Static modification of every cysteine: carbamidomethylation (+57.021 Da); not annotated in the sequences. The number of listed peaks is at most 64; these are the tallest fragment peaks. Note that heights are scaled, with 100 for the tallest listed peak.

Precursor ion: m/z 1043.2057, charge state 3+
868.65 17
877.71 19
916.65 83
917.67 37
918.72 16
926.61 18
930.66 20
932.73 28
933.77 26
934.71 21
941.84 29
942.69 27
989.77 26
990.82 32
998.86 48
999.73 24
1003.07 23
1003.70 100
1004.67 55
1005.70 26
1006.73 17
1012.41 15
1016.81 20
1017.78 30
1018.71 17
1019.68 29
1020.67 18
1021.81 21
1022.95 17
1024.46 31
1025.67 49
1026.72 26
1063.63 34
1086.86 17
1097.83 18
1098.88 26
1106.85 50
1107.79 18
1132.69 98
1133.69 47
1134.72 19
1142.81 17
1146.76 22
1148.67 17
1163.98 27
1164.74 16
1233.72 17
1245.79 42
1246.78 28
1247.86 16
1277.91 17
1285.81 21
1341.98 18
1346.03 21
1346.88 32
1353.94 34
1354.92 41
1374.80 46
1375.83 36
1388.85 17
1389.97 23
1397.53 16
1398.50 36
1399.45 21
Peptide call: GYLSP(ox)YFINKPETGAVELESPFILLADK
Certainty: unlikely, 30%
Neutral mass: 3126.595 Da
Ions assigned:
868.65 17 unknown
877.71 19 b16^2
916.65 83 y8
917.67 37 y8+i
918.72 16 unknown
926.61 18 unknown
930.66 20 unknown
932.73 28 unknown
933.77 26 unknown
934.71 21 unknown
941.84 29 unknown
942.69 27 unknown
989.77 26 unknown
990.82 32 unknown
998.86 48 b18^2
999.73 24 unknown
1003.07 23 unknown
1003.70 100 y9
1004.67 55 y9+i
1005.70 26 unknown
1006.73 17 unknown
1012.41 15 unknown
1016.81 20 unknown
1017.78 30 unknown
1018.71 17 unknown
1019.68 29 unknown
1020.67 18 unknown
1021.81 21 unknown
1022.95 17 unknown
1024.46 31 y27^3
1025.67 49 unknown
1026.72 26 unknown
1063.63 34 unknown
1086.86 17 unknown
1097.83 18 unknown
1098.88 26 unknown
1106.85 50 b20^2
1107.79 18 unknown
1132.69 98 y10
1133.69 47 y10+i
1134.72 19 unknown
1142.81 17 y21^2
1146.76 22 unknown
1148.67 17 unknown
1163.98 27 unknown
1164.74 16 unknown
1233.72 17 unknown
1245.79 42 y11
1246.78 28 y11+i
1247.86 16 unknown
1277.91 17 unknown
1285.81 21 unknown
1341.98 18 b24^2
1346.03 21 unknown
1346.88 32 unknown
1353.94 34 unknown
1354.92 41 unknown
1374.80 46 y12
1375.83 36 y12+i
1388.85 17 unknown
1389.97 23 unknown
1397.53 16 unknown
1398.50 36 b25^2
1399.45 21 unknown

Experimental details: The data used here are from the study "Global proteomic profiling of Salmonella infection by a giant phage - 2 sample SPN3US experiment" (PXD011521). Digestion enzyme: trypsin. Which instrument? LTQ Orbitrap Velos. MS2 resolution: low (0.5 m/z tolerance).